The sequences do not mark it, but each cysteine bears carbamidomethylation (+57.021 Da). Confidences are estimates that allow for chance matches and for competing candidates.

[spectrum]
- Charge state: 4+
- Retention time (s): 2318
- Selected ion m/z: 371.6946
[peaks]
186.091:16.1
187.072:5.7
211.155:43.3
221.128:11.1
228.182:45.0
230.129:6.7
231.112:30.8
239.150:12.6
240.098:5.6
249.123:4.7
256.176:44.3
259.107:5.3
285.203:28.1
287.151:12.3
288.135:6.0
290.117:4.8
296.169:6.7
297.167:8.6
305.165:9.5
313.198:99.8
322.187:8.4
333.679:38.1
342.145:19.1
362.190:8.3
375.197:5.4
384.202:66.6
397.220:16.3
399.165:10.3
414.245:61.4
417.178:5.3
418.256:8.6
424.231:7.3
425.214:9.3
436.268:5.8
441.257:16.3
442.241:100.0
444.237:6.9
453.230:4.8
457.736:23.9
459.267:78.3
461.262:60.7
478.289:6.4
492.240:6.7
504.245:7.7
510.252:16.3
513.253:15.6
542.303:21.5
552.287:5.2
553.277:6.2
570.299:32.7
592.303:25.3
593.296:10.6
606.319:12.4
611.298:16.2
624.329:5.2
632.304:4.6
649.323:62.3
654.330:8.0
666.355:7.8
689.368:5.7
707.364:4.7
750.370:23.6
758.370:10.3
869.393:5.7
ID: RVGEQFTGMFRR (0.99)
PTMs: none
Molecular formula: C64H102N22O17S
Error: -1.4 ppm
Explained intensity: 69%
Bonds covered: 8 of 11
Peak annotations:
478.289  y3
305.165  y4++
666.355  y5
333.679  y5++
384.202  y6++
457.736  y7++
256.176  b2
313.198  b3
442.241  b4
570.299  b5
461.262  y3-NH3
592.303  y4-NH3
649.323  y5-NH3
750.370  y6-NH3
375.197  y6-H2O++
513.253  y8-NH3++
239.150  b2-NH3
296.169  b3-NH3
424.231  b4-H2O
425.214  b4-NH3
552.287  b5-H2O
553.277  b5-NH3
228.182  a2
285.203  a3
414.245  a4
542.303  a5
187.072  int(GE)
221.128  int(FT-CO)
231.112  int(FT-H2O)
249.123  int(FT)
290.117  int(TGM)
492.240  int(GMFR)

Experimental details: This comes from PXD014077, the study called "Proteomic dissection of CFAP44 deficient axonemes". Sampled organism(s): Leishmania mexicana MHOM/GT/2001/U1103. The sample: strain: MHOM/GT/2001/U1103 Cas9 T7; material: flagellar skeletons (axonemes) of promastigotes; genotype: parental (Cas9 T7); extract: detergent- and salt-insoluble flagellar skeleton fraction. Proteins were subjected to digestion with trypsin. How were the spectra acquired? On Q Exactive, using HCD.